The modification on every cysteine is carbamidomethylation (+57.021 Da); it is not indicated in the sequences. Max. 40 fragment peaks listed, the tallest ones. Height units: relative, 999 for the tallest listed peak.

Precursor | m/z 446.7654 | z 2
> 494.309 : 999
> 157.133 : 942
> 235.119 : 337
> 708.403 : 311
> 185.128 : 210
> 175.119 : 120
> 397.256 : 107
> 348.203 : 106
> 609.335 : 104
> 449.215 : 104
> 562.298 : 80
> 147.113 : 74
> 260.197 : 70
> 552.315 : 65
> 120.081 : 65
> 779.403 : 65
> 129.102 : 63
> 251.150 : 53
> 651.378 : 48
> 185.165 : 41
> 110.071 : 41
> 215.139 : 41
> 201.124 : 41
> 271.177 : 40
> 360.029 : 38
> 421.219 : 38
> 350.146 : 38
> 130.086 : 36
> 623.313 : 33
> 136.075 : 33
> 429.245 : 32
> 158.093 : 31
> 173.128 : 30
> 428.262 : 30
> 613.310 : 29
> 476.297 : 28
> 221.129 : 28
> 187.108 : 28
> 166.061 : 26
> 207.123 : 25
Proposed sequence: AIVDPHIK - 0.99
Calculated monoisotopic mass: 891.5178 Da
Share of listed intensity explained: 79%
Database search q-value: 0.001
Protein: Neutral alpha-glucosidase AB (GANAB, Q14697)
Organism: Homo sapiens
Precursor neutral mass: 891.516 Da
Peptide ends: one end was not made by the enzyme
Order not shown by the fragments: A1-I2
Identified fragments: immonium H = 110.071, y1-H2O = 129.102, y1-NH3 = 130.086, y1 = 147.113, a2 = 157.133, b2 = 185.128, internal-PH-CO = 207.123, internal-PH = 235.119, internal-HI = 251.150, y2 = 260.197, internal-PHI = 348.203, internal-DPH = 350.146, y3 = 397.256, internal-VDPH = 449.215, y4-H2O = 476.297, y4 = 494.309, y5 = 609.335, y6 = 708.403

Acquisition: The sample under study is from Homo sapiens. Sample conditions: material: retinal pigment epithelium, organelle-enriched fraction; clinical group: no AMD (Minnesota Grading System stage 1). Proteolysis was carried out with trypsin. Recorded on Orbitrap Fusion Lumos.